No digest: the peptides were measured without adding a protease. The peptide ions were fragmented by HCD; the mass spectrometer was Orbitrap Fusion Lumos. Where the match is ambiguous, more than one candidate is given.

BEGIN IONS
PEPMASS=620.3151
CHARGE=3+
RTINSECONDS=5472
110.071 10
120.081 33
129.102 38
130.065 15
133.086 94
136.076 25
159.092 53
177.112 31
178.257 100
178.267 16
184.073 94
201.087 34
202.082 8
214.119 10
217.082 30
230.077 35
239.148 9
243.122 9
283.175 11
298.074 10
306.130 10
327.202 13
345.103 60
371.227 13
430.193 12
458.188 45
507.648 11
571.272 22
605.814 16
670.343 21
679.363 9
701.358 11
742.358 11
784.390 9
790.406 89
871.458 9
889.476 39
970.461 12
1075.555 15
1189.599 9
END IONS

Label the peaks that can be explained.
306.130 = y3; 790.406 = y7; 889.476 = y8; 1075.555 = y9; 1189.599 = y10; 230.077 = b2; 345.103 = b3; 458.188 = b4; 571.272 = b5; 670.343 = b6; 784.390 = b7; 970.461 = b8; 201.087 = y2-H2O; 871.458 = y8-H2O; 202.082 = a2; 430.193 = a4; 214.119 = int VN; 217.082 = int SE; 327.202 = int IVN; 159.092 = imm. W

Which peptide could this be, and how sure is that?
  NDDIIVNWVNRTLSEA - 0.99